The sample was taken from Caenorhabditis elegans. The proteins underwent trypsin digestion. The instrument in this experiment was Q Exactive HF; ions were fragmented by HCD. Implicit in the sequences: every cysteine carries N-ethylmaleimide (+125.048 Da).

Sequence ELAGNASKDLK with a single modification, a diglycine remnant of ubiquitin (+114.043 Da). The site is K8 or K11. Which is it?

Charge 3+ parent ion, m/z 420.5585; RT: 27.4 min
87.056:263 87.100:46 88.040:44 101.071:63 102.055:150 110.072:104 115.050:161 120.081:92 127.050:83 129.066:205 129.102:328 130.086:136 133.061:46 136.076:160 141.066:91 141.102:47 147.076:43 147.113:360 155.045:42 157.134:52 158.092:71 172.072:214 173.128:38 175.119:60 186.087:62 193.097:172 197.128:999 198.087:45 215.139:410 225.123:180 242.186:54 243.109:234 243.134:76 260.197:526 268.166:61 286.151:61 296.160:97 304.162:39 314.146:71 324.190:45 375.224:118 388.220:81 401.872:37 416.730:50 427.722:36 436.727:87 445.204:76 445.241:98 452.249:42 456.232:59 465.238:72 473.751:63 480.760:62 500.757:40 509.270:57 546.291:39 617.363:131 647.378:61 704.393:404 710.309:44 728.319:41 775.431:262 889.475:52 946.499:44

K8, not K11, is consistent with y1 at 147.113, y2 at 260.197 and y3 at 375.224. K8 bears the modification, and the peptide is ELAGNASK(+114.04)DLK.

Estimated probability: 0.99
Assigned peaks: y1 = 147.113, y2 = 260.197, y3 = 375.224, y4 = 617.363, y5 = 704.393, y6 = 775.431, y6(2+) = 388.220, y7 = 889.475, y7(2+) = 445.241, y8 = 946.499, y8(2+) = 473.751, y9(2+) = 509.270, b2 = 243.134, y1-H2O = 129.102, y1-NH3 = 130.086, y2-H2O = 242.186, y7-NH3(2+) = 436.727, y8-NH3(2+) = 465.238, y9-NH3(2+) = 500.757, b2-H2O = 225.123, b3-H2O = 296.160, a1 = 102.055, a2 = 215.139, internal AG-CO = 101.071, internal AG = 129.066, internal NA-CO = 158.092, internal GN = 172.072, internal NA = 186.087, internal AGN = 243.109, internal AGNA = 314.146, internal SK(+114.04)D = 445.204, N immonium = 87.056, D immonium = 88.040